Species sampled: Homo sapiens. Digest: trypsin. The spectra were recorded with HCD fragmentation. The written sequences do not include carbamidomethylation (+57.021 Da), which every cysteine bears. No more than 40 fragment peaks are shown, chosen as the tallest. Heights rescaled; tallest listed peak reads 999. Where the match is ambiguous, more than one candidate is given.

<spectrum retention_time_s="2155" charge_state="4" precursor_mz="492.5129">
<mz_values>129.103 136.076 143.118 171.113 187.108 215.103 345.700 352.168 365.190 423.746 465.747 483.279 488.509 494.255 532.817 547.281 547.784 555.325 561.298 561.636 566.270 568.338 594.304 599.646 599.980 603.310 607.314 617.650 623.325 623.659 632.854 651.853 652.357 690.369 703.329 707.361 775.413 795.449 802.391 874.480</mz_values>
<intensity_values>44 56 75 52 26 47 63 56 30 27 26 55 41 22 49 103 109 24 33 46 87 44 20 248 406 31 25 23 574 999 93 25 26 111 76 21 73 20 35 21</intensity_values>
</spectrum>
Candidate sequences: {"VADRLYGVYKVHGNYGR": "99%"}
Mods: none | Formula: C89H135N27O24 | Mass error: +2.6 ppm | Protein match: Sorting nexin-4 (SNX4, O95219) | Precursor neutral mass: 1966.022 Da
Labelled peaks:
ion	m/z
immonium Y	136.076
a(2)	143.118
b(2)	171.113
y(6)^2+	352.168
y(9)^3+	365.190
y(8)^2+	465.747
y(9)^2+	547.281
y(9)^2+ isotope	547.784
b(5)	555.325
y(14)^3+	561.298
y(14)^3+ isotope	561.636
y(5)	566.270
y(15)^3+	599.646
y(15)^3+ isotope	599.980
y(16)^3+	623.325
y(16)^3+ isotope	623.659
b(11)^2+	632.854
y(6)	703.329
b(7)	775.413
y(7)	802.391
b(8)	874.480